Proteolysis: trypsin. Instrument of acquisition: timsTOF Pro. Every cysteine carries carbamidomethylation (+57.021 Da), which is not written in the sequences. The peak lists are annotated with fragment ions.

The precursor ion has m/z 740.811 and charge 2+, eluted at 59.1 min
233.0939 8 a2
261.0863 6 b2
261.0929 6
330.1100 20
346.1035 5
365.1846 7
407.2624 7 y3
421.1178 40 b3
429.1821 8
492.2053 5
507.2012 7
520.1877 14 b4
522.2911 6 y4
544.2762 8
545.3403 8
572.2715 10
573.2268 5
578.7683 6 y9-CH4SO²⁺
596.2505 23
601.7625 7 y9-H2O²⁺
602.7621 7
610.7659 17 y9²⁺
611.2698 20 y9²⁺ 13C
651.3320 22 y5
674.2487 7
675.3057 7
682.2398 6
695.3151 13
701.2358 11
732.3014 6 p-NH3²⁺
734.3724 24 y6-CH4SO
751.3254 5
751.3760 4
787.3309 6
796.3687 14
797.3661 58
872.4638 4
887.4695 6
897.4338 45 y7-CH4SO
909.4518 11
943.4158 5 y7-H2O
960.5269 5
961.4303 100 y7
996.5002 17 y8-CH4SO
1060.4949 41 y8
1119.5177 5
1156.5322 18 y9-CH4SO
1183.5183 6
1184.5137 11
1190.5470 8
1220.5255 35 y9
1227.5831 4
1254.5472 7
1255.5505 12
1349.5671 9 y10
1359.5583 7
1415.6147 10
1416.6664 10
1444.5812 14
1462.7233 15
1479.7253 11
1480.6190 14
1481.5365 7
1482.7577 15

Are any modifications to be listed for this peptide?
Yes. Reportable: oxidation on M6.

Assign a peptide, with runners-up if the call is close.
MECVYM[Oxidation]EDFLK
Reliability: high, 99%
Close rivals: none in contention

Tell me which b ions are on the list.
b2, b3 and b4.

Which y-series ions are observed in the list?
y3, y4, y5, y7, y8, y9 and y10.

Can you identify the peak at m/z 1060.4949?
Identity of m/z 1060.4949: y8 - the last 8 residues (VYMEDFLK), charge 1+.

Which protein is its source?
Apolipoprotein M (A0A8C1V5P4, Cyprinus carpio), residues 167 to 177; it is shared, with other genes numbering 5.